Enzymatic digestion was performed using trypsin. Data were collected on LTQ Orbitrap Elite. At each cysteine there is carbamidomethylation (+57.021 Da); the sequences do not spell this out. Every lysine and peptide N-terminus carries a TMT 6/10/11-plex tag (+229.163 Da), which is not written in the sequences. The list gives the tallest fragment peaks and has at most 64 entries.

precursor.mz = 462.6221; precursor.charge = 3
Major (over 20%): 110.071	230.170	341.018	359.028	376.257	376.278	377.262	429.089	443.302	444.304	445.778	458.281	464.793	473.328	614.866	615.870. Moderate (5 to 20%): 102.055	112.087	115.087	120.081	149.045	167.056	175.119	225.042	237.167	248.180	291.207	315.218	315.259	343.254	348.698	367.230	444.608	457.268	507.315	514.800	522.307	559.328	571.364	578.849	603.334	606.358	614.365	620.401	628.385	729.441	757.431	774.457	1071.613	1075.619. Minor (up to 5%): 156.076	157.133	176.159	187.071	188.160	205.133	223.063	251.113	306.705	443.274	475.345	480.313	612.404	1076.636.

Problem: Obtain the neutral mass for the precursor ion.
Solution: Multiplying (m/z − 1.00728) by 3 gives a neutral mass of 1384.844 Da.

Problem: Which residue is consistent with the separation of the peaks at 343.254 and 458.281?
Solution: The gap amounts to 115.027; the matching residue is aspartate (D) at residue mass 115.027.

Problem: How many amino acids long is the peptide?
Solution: Residue count: 8.

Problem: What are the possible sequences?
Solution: LDLGERPK
Certainty: almost certain, 99%

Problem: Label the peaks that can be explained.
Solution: 102.055 = imm E, 112.087 = imm R-NH3, 230.170 = cleaved tag, 237.167 = y_2++, 306.705 = y_3-NH3++, 315.218 = y_3++, 315.259 = a_1, 343.254 = b_1, 376.278 = y_1, 457.268 = b_6++, 458.281 = b_2, 464.793 = y_6++, 473.328 = y_2, 522.307 = y_7++, 571.364 = b_3, 612.404 = y_3-NH3, 628.385 = b_4, 757.431 = b_5